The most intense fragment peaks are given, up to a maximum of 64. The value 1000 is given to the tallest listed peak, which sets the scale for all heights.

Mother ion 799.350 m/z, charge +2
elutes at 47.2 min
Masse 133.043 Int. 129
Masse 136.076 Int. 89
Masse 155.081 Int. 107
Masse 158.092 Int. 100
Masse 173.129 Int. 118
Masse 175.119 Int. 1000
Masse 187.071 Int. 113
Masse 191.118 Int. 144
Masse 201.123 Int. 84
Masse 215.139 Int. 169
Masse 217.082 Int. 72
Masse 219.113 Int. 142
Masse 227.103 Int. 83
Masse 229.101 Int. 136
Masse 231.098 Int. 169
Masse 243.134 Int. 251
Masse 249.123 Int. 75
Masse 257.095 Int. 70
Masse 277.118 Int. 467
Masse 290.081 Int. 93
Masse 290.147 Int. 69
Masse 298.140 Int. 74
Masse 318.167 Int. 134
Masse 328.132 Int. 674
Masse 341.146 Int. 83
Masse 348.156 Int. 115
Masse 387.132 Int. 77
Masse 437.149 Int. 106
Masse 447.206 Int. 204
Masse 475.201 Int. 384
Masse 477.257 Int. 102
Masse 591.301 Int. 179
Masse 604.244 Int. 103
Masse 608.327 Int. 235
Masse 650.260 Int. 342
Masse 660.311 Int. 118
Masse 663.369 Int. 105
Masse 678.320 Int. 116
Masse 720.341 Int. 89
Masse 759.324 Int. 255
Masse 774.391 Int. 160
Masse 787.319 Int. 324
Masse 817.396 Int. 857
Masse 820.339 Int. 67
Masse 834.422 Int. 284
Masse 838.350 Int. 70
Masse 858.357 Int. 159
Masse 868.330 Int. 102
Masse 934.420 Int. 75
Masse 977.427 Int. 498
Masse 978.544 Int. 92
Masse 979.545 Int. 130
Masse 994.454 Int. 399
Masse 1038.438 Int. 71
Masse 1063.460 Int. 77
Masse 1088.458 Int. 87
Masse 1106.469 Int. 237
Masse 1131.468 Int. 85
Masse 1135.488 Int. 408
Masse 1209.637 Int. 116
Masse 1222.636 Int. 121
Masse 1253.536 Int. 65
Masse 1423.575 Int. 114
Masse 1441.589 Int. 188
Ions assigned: {"175.12": "y1", "608.33": "y4", "834.42": "y6", "994.45": "y7", "257.10": "b2", "328.13": "b3", "475.20": "b4", "604.24": "b5", "1423.58": "b11", "158.09": "y1-NH3", "477.26": "y3-NH3", "591.30": "y4-NH3", "720.34": "y5-NH3", "817.40": "y6-NH3", "977.43": "y7-NH3", "1106.47": "y8-NH3", "1253.54": "y9-NH3", "229.10": "a2", "447.21": "a4", "191.12": "int. AF-CO", "219.11": "int. AF", "227.10": "int. PE", "249.12": "int. FE-CO", "277.12": "int. FE", "290.08": "int. EC[+57.0215]", "341.15": "int. PEN", "348.16": "int. AFE", "387.13": "int. EC[+57.0215]P", "437.15": "int. FEC[+57.0215]", "660.31": "int. PENYR", "133.04": "Imm-C(cam)", "136.08": "Imm-Y"}
Assignment: C[+39.9949]LAFEC[+57.0215]PENYRR
Match confidence: moderate, 75%
Lower-ranked matches: nothing close
Observed mass: 1596.685 Da

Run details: The material is from Equus caballus. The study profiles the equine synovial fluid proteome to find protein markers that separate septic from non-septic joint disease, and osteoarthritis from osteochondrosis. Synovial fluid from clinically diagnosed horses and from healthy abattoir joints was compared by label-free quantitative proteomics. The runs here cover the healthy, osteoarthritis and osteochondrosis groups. Recorded for this sample: material: synovial fluid; health: osteoarthritis; extract: ProteoMiner low-abundance protein enrichment, on-bead tryptic digest. Cleavage enzyme: trypsin. The instrument used was Q Exactive.